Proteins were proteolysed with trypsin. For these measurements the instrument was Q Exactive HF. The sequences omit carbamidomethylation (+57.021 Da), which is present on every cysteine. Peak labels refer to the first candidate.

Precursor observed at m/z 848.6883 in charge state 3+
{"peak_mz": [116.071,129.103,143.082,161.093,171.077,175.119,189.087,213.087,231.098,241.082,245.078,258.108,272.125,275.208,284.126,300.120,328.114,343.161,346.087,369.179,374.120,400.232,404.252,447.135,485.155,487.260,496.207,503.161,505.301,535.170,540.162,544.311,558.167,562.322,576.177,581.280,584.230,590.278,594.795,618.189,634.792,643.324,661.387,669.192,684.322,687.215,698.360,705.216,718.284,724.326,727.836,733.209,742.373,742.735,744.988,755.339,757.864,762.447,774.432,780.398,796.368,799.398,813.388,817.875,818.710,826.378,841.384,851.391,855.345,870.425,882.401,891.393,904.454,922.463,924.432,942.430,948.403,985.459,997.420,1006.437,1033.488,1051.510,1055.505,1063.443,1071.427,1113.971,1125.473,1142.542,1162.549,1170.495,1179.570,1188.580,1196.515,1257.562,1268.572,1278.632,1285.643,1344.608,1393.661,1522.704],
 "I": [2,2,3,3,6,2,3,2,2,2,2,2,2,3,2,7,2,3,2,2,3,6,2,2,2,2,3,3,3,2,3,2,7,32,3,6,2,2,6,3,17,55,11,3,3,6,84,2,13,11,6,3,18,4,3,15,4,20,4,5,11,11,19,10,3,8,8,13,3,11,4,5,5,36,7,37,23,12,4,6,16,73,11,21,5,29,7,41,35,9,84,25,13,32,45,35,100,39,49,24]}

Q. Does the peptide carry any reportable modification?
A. Negative.

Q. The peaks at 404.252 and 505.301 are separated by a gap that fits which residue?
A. The step is 101.049; threonine (T) has residue mass 101.048 and matches it.

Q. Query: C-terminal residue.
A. The residue is lysine (K).

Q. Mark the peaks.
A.
y_2 +KK: 275.208
y_3 +E: 404.252
y_4 +T: 505.301
y_5 +G: 562.322
y_6 +V: 661.387
y_7 +T: 762.447
y_8 +C: 922.463
y_9 +E: 1051.510
y_10 +Q: 1179.570
y_10++: 590.278
y_11 +V: 1278.632
y_12 +D: 1393.661
y_13 +E: 1522.704
y_14++ +E: 826.378
y_16++ +DE: 948.403
y_18++ +DD: 1063.443
y_19++ +T: 1113.971
b_2 +ST: 189.087
y_1-H2O: 129.103
y_5-H2O: 544.311
y_8-H2O: 904.454
y_9-H2O: 1033.488
y_10-NH3: 1162.549
y_10-H2O++: 581.280
y_14-NH3++: 817.875
y_15-NH3++: 882.401
y_17-NH3++: 997.420
b_2-H2O: 171.077
b_3-H2O: 300.120
a_2: 161.093
internal TE-H2O: 213.087
internal TE: 231.098
internal DE: 245.078
internal QE: 258.108
internal DVQ: 343.161
internal DDD: 346.087
internal DEE: 374.120
internal TDDD: 447.135
internal DEEE: 503.161

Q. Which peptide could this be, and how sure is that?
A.
1) STETDDDEEEDVQECTVGTEKK | 0.99

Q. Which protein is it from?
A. SAG-related sequence SRS59K (BN1205_000377, V4Z2X6, Toxoplasma gondii), residues 426 to 447 (not unique: other genes encoding it, 2).